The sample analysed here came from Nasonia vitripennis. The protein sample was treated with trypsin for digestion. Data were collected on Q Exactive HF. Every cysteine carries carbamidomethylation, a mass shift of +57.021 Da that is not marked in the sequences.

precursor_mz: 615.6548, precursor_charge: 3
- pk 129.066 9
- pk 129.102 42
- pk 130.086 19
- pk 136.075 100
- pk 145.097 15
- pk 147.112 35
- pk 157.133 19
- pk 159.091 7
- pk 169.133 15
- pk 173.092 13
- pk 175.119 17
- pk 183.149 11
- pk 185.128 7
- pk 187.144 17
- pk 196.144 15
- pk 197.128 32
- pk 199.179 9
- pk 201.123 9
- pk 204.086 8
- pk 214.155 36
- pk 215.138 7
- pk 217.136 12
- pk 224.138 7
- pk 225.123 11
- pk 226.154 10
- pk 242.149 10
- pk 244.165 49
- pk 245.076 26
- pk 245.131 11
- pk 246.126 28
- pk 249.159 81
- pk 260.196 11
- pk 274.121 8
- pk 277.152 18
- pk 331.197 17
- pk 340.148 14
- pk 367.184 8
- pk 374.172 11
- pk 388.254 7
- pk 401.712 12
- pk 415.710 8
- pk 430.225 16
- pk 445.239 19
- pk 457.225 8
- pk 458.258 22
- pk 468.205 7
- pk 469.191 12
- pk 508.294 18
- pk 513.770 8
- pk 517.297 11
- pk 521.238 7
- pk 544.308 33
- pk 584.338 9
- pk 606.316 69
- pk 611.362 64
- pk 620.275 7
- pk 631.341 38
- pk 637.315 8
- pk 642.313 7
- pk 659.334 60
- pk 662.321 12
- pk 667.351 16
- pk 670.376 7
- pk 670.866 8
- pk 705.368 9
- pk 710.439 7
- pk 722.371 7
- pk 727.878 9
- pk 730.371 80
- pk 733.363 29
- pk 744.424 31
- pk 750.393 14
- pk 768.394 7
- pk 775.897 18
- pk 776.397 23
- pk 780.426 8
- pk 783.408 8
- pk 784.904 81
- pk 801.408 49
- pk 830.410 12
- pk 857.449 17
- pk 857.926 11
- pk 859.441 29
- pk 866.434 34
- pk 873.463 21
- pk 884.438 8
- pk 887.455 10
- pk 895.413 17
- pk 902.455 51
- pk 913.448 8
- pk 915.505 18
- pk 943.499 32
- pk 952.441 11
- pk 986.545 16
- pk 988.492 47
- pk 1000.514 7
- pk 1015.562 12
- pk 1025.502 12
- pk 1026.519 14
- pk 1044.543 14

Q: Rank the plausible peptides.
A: LYNDRAPLTAADVNSPK
Confidence: 99%

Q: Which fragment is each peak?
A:
immonium Y: 136.075
y15^2+: 784.904
a2: 249.159
y7: 730.371
y6: 659.334
y9: 902.455
y2: 244.165
y8: 801.408
y1-18: 129.102
y1: 147.112
y16^2+: 866.434
y5: 544.308
internal LT-18: 197.128
b8: 943.499
b6: 733.363
y15-17^2+: 776.397
y4: 445.239
y1-17: 130.086
y15-18^2+: 775.897
a8: 915.505
b2: 277.152
y3: 331.197
internal LT-28: 187.144
internal TA-28: 145.097
b9: 1044.543
internal TA: 173.092
b5: 662.321
b7: 830.410
y16-17^2+: 857.926
b3-17: 374.172
y2-18: 226.154
y14^2+: 727.878
a6: 705.368
y9-18: 884.438
b9-18^2+: 513.770
b6^2+: 367.184
b7^2+: 415.710
internal LT: 215.138
y6-17: 642.313

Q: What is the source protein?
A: LEM domain-containing protein 2 (A0A7M7Q3L1), residues 191 to 207.